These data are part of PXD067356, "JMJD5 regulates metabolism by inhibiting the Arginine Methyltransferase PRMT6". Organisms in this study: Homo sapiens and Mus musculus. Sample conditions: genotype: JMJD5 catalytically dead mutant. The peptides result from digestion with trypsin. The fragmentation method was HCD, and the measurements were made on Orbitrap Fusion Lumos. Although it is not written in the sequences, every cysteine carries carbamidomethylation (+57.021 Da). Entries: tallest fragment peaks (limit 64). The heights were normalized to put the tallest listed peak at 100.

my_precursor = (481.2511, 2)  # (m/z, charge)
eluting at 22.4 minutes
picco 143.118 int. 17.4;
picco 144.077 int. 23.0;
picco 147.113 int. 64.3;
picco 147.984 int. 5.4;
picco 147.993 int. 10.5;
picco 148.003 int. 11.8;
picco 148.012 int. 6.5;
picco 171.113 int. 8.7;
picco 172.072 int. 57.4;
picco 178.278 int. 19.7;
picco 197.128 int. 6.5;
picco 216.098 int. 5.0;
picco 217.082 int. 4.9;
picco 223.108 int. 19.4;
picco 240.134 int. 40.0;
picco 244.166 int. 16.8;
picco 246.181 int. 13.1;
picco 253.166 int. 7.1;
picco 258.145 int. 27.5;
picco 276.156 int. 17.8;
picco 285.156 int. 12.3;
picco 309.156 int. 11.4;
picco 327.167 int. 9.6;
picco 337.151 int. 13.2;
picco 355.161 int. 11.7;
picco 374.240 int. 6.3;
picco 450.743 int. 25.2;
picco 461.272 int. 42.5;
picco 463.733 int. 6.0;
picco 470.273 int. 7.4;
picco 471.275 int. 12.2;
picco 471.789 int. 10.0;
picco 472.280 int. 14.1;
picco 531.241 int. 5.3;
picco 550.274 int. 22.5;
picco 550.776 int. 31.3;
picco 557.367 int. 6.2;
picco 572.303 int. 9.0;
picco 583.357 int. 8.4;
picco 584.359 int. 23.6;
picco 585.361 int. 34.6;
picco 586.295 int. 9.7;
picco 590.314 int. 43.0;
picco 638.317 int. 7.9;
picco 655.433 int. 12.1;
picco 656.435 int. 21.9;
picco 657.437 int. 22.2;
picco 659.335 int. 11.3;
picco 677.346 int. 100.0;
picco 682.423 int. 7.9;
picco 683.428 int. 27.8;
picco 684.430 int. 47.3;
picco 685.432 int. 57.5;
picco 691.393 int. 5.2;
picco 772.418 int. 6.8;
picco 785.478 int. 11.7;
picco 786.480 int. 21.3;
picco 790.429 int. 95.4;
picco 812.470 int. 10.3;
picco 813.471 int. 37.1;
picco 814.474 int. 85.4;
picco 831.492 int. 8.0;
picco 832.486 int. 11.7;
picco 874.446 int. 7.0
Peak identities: 147.113 is y1, 246.181 is y2, 374.240 is y3, 461.272 is y4, 590.314 is y5, 677.346 is y6, 790.429 is y7, 172.072 is b1, 285.156 is b2, 572.303 is y5-H2O, 659.335 is y6-H2O, 772.418 is y7-H2O, 355.161 is b3-NH3, 144.077 is a1
Potential peptides:
1. [+43.0058]-QLSESQVK	90%
Mods: carbamylation on the N-terminus; Chemical formula: C39H68N12O16; Monoisotopic mass: 960.4876 Da; Cleavages seen: 7 of 7; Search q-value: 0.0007; Precursor neutral mass: 960.488 Da